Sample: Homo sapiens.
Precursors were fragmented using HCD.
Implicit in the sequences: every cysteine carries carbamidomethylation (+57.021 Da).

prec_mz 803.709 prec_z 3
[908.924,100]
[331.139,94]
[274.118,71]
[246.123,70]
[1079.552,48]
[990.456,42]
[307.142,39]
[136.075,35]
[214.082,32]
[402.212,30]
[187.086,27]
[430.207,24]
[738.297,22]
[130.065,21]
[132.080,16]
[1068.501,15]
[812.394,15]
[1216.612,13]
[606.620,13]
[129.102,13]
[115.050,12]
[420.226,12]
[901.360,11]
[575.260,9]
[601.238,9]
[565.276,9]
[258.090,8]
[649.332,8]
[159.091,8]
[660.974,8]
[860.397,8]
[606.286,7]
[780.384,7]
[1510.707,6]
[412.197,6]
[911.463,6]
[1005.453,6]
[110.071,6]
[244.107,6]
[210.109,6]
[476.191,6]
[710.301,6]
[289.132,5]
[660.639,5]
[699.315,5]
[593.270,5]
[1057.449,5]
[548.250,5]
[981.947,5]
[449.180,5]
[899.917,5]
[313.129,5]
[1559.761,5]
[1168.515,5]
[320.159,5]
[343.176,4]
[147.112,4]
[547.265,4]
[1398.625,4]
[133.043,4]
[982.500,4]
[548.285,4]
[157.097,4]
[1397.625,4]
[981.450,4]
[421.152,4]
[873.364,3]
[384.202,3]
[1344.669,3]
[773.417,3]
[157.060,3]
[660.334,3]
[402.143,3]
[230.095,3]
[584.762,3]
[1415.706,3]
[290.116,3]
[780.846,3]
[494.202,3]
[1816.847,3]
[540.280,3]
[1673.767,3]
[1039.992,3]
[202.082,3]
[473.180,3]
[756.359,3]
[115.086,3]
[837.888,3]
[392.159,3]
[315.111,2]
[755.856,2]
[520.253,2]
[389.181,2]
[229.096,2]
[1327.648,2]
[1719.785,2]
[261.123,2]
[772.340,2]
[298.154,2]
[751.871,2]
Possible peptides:
1. SWGVYPCGSAQHPAVYTQICK 0.99
Molecular formula: C107H157N29O31S2
Matched intensity: 74%
Cleavages seen: 19 of 20
Order taken from the database: S1-W2
Marked peaks: 110.071 = H immonium; 129.102 = y1-H2O; 133.043 = C(cam) immonium; 136.075 = Y immonium; 147.112 = y1; 157.097 = int. GV; 159.091 = W immonium; 230.095 = int. PC-CO; 244.107 = int. WG; 246.123 = a2; 258.090 = int. PC; 261.123 = int. YP; 274.118 = b2; 289.132 = y2-H2O; 290.116 = y2-NH3; 307.142 = y2; 313.129 = b3-H2O; 315.111 = int. PCG; 320.159 = int. GVY; 331.139 = b3; 343.176 = int. WGV; 402.143 = int. PCGS; 402.212 = a4; 412.197 = b4-H2O; 420.226 = y3; 421.152 = int. YPC; 430.207 = b4; 473.180 = int. PCGSA; 540.280 = y9²⁺; 548.285 = y4; 565.276 = a5; 575.260 = b5-H2O; 593.270 = b5; 601.238 = int. PCGSAQ; 649.332 = y5; 660.334 = int. PAVYTQ; 751.871 = y13²⁺; 780.384 = y14²⁺; 812.394 = y6; 860.397 = y15²⁺; 899.917 = y16-H2O²⁺; 908.924 = y16²⁺; 911.463 = y7; 981.450 = y17-H2O²⁺; 981.947 = y17-NH3²⁺; 982.500 = y8; 990.456 = y17²⁺; 1039.992 = y18²⁺; 1068.501 = y19²⁺; 1079.552 = y9; 1216.612 = y10; 1327.648 = y11-NH3; 1344.669 = y11; 1415.706 = y12; 1559.761 = y14; 1719.785 = y15; 1816.847 = y16